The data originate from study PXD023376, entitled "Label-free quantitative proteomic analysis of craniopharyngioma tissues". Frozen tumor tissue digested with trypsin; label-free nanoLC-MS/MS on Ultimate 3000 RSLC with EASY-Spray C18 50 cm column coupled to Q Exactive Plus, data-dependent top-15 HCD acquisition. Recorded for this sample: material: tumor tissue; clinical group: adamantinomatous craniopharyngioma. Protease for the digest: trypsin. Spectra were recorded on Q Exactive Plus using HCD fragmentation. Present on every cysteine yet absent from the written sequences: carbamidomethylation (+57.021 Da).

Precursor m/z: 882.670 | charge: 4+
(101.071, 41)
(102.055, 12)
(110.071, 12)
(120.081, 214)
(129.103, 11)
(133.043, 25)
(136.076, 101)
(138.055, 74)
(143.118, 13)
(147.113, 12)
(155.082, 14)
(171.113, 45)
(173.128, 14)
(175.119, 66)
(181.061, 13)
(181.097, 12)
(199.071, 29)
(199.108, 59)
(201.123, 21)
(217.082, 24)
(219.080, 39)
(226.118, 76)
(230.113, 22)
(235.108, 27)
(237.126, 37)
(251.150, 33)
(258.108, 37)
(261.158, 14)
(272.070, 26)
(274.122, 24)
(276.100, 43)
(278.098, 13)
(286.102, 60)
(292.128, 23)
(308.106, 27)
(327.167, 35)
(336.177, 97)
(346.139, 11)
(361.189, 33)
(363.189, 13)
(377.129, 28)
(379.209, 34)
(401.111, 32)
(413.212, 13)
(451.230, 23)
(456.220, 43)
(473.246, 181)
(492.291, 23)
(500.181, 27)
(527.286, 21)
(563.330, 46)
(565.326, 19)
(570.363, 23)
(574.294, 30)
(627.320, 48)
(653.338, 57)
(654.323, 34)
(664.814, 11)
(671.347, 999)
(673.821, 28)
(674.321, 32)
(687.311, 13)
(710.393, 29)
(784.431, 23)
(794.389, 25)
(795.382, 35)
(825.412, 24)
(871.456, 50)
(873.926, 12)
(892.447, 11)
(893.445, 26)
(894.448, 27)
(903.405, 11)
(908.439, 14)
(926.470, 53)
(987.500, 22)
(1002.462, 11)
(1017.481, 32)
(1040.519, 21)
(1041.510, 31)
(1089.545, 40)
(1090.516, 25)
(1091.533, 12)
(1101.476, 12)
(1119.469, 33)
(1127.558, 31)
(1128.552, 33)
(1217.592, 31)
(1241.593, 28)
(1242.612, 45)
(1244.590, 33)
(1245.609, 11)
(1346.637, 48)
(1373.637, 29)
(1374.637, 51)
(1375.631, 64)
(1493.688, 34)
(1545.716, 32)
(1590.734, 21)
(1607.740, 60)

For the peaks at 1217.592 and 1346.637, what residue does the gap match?
Observed difference: 129.045. Matching residue: glutamate (E). Residue mass: 129.043.

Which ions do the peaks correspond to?
Imm-Q at 101.07, Imm-E at 102.06, Imm-H at 110.07, Imm-F at 120.08, Imm-C(cam) at 133.04, Imm-Y at 136.08, internal PT-28 at 171.11, internal SL-28 at 173.13, y1 at 175.12, internal PT-18 at 181.10, internal DT-18 at 199.07, internal PT at 199.11, internal SL at 201.12, internal DT at 217.08, internal PQ at 226.12, internal QT at 230.11, internal FS at 235.11, y4^2 at 237.13, b2 at 251.15, internal QE at 258.11, internal LC at 274.12, internal YQ at 292.13, internal CF at 308.11, internal PQT at 327.17, y6^2 at 336.18, b3 at 379.21, b7^2 at 413.21, y4-17 at 456.22, y4 at 473.25, b4 at 492.29, b5 at 563.33, y5 at 574.29, y6-18 at 653.34, y6-17 at 654.32, b11-18^2 at 664.81, y6 at 671.35, b11^2 at 673.82, b11^2+i at 674.32, internal PQTSLC at 687.31, b6 at 710.39, y7 at 784.43, y8 at 871.46, b8 at 926.47, b17-17^2 at 1002.46, b9 at 1089.55, b10 at 1217.59, b11 at 1346.64, b13-17 at 1590.73, b13 at 1607.74

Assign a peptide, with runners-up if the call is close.
LHQLAFDTYQEFNPQTSLCFSESIPTPSNR - 99%

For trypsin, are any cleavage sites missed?
The peptide contains none.

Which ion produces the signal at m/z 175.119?
m/z 175.119: y1, the last residue (R), charge 1+.

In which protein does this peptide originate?
Isoform 2 of Somatotropin (GH1, P01241-2), residues 46 to 75.

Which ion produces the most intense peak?
For m/z 671.347, the assignment is y6: the last 6 residues (PTPSNR), charge 1+.